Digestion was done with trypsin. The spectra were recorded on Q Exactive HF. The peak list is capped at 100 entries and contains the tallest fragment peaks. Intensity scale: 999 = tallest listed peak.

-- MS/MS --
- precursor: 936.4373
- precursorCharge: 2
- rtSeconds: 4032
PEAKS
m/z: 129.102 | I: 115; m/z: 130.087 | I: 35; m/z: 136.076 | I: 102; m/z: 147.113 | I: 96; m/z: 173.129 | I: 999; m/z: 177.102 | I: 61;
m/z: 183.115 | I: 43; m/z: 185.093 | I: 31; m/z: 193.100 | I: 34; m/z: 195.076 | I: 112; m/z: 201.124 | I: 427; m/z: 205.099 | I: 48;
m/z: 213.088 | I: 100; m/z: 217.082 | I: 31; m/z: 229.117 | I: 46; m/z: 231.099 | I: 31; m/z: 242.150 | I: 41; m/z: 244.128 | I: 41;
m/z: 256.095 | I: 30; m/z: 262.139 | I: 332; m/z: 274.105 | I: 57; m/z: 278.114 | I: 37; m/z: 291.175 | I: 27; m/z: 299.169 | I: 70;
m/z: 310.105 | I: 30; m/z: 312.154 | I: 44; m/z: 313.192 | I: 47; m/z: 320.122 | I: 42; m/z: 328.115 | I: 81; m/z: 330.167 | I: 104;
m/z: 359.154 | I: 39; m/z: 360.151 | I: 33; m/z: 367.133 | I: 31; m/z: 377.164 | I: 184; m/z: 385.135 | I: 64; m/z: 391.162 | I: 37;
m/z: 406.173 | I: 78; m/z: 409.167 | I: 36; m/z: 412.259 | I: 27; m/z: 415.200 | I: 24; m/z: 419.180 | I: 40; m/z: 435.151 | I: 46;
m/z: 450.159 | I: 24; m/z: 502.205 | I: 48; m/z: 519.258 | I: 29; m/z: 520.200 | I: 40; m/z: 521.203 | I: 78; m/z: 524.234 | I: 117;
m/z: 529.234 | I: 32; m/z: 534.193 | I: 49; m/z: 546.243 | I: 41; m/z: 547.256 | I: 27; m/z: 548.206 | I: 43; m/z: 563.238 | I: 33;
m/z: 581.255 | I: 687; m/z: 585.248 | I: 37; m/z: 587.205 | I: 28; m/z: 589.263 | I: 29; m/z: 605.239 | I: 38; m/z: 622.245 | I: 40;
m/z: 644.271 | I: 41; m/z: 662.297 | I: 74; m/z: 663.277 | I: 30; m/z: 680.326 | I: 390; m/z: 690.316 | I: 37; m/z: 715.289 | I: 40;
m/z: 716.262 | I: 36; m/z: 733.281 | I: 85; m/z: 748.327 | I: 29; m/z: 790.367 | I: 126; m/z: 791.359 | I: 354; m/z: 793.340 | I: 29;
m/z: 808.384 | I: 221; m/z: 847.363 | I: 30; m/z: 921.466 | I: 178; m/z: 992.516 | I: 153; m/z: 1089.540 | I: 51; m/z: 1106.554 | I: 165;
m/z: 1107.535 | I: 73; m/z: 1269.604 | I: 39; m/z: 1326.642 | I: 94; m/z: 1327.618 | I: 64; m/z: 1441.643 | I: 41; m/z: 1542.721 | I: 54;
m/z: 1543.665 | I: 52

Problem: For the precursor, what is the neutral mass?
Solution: The value is 1870.860 Da, the product of (m/z − 1.00728) and 2.

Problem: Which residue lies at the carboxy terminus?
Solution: K, lysine.

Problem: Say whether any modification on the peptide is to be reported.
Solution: No modification to report.

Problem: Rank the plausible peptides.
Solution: TVETDGYNAIQVGFDDK, probability 99%

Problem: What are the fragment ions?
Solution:
m/z 173.129: a2
m/z 581.255: y5
m/z 201.124: b2
m/z 680.326: y6
m/z 791.359: y7-NH3
m/z 262.139: y2
m/z 808.384: y7
m/z 377.164: y3
m/z 921.466: y8
m/z 1106.554: y10
m/z 992.516: y9
m/z 790.367: y7-H2O
m/z 524.234: y4
m/z 129.102: y1-H2O
m/z 330.167: b3
m/z 136.076: imm Y
m/z 213.088: int(ET-H2O)
m/z 147.113: y1
m/z 1326.642: y12
m/z 406.173: int(GYNA)
m/z 299.169: int(NAI)
m/z 177.102: int(GF-CO)
m/z 274.105: int(TDG)
m/z 1542.721: y14
m/z 1089.540: y10-NH3
m/z 205.099: int(GF)
m/z 435.151: int(GFDD)
m/z 229.117: int(VE)
m/z 312.154: b3-H2O
m/z 183.115: b2-H2O
m/z 320.122: int(GFD)
m/z 546.243: b5
m/z 242.150: int(IQ)
m/z 244.128: y2-H2O
m/z 1441.643: y13
m/z 359.154: y3-H2O
m/z 1269.604: y11
m/z 585.248: b6-H2O
m/z 278.114: int(YN)
m/z 130.087: y1-NH3
m/z 563.238: y5-H2O
m/z 231.099: int(ET)
m/z 217.082: int(TD)
m/z 256.095: int(TDG-H2O)
m/z 748.327: b7-H2O
m/z 412.259: int(AIQV)
m/z 450.159: int(DGYN)

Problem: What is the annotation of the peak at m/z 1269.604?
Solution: At m/z 1269.604: y11, corresponding to the last 11 residues (YNAIQVGFDDK), charge 1+.

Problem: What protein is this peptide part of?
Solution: Large ribosomal subunit protein uL3 (rplC, Q04MN6, Streptococcus pneumoniae), residues 40 to 56.

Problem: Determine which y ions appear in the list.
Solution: y1, y2, y3, y4, y5, y6, y7, y8, y9, y10, y11, y12, y13 and y14.